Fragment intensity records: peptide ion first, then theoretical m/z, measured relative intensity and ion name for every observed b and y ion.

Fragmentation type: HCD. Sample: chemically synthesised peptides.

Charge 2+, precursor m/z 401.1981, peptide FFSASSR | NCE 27
175.12 / 2.4 "y1"
254.13 / 0.1 "y5^2"
262.15 / 1.1 "y2"
295.14 / 8.8 "b2"
327.66 / 1.0 "y6^2"
349.18 / 4.8 "y3"
382.18 / 1.0 "b3"
420.22 / 9.4 "y4"
453.21 / 0.1 "b4"
507.25 / 100.0 "y5"
654.32 / 20.2 "y6"

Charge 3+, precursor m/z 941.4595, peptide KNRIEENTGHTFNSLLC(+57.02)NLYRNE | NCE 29
148.06 / 34.7 "y1"
521.77 / 16.2 "b9^2"
581.27 / 33.6 "y4"
590.30 / 84.1 "b10^2"
640.82 / 100.0 "b11^2"
641.32 / 14.5 "y10^2"
714.35 / 27.5 "b12^2"
771.38 / 86.0 "b13^2"
771.87 / 41.0 "y12^2"
808.39 / 28.9 "y6"
814.89 / 45.1 "b14^2"
871.43 / 43.7 "b15^2"
919.44 / 47.9 "y15^2"
927.98 / 28.6 "b16^2"
968.43 / 74.9 "y7"
1042.53 / 35.2 "b9"
1065.01 / 20.5 "b18^2"
1081.51 / 62.7 "y8"
1194.59 / 32.1 "y9"
1281.63 / 28.4 "y10"

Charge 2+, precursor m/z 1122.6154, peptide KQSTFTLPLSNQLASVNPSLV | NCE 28
231.17 / 6.1 "y2"
257.16 / 1.3 "b2"
318.20 / 4.2 "y3"
344.19 / 2.5 "b3"
415.26 / 100.0 "y4"
445.24 / 3.7 "b4"
529.30 / 36.6 "y5"
592.31 / 6.6 "b5"
628.37 / 1.7 "y6"
673.36 / 4.9 "b12^2"
693.36 / 10.9 "b6"
715.40 / 6.3 "y7"
729.90 / 4.5 "b13^2"
765.42 / 3.4 "b14^2"
786.44 / 7.8 "y8"
806.44 / 94.8 "b7"
808.94 / 5.1 "b15^2"
858.47 / 2.4 "b16^2"
899.52 / 3.3 "y9"
903.49 / 3.3 "b8"
915.49 / 13.5 "b17^2"
964.02 / 2.6 "b18^2"
1007.53 / 9.6 "b19^2"
1016.58 / 13.1 "b9"
1064.08 / 5.7 "b20^2"
1103.61 / 5.8 "b10"
1141.62 / 1.7 "y11"
1217.65 / 3.9 "b11"
1228.65 / 1.4 "y12"
1345.71 / 3.9 "b12"
1438.79 / 12.5 "y14"
1458.80 / 4.7 "b13"
1529.83 / 4.4 "b14"

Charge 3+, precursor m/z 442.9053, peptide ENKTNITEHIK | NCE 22
147.11 / 12.9 "y1"
199.13 / 1.6 "y3^2"
244.09 / 2.0 "b2"
260.20 / 5.5 "y2"
263.65 / 1.4 "y4^2"
294.14 / 1.9 "b5^2"
314.18 / 21.9 "y5^2"
370.72 / 10.4 "y6^2"
372.19 / 2.6 "b3"
397.26 / 10.0 "y3"
401.21 / 1.7 "b7^2"
427.74 / 1.9 "y7^2"
473.24 / 1.1 "b4"
478.26 / 4.6 "y8^2"
526.30 / 35.9 "y4"
534.26 / 4.9 "b9^2"
587.28 / 13.9 "b5"
590.80 / 6.4 "b10^2"
599.33 / 11.0 "y10^2"
627.35 / 100.0 "y5"
700.36 / 2.5 "b6"
740.43 / 7.0 "y6"

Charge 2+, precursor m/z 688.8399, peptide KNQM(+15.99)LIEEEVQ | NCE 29
147.08 / 100.0 "y1"
246.14 / 37.6 "y2"
316.17 / 0.6 "b5^2"
371.20 / 2.5 "b3"
372.71 / 2.6 "b6^2"
375.19 / 1.9 "y3"
437.23 / 3.9 "b7^2"
501.75 / 7.6 "b8^2"
504.23 / 2.4 "y4"
518.24 / 3.7 "b4"
566.27 / 6.0 "b9^2"
615.81 / 1.4 "b10^2"
631.32 / 11.9 "b5"
633.27 / 2.7 "y5"
744.41 / 28.9 "b6"
746.36 / 1.4 "y6"
873.45 / 14.2 "b7"
1002.49 / 12.5 "b8"
1131.54 / 36.9 "b9"
1230.60 / 18.1 "b10"

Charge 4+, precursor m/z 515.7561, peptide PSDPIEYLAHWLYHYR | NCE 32
175.12 / 18.5 "y1"
185.09 / 22.5 "b2"
238.12 / 5.7 "y3^2"
300.12 / 57.9 "b3"
338.18 / 23.3 "y2"
358.85 / 17.3 "y7^3"
382.53 / 5.1 "y8^3"
397.17 / 62.8 "b4"
469.24 / 21.1 "y6^2"
474.58 / 7.2 "y10^3"
475.24 / 33.7 "y3"
510.26 / 44.3 "b5"
537.77 / 78.3 "y7^2"
573.29 / 73.9 "y8^2"
587.64 / 37.7 "y13^3"
629.83 / 43.9 "y9^2"
638.30 / 42.3 "y4"
639.30 / 57.5 "b6"
711.36 / 97.2 "y10^2"
711.86 / 70.8 "b12^2"
751.39 / 56.4 "y5"
775.88 / 100.0 "y11^2"
802.36 / 15.3 "b7"
832.42 / 30.5 "y12^2"
880.95 / 32.6 "y13^2"
937.47 / 92.6 "y6"
938.46 / 41.9 "y14^2"
1074.53 / 15.7 "y7"
1145.56 / 15.4 "y8"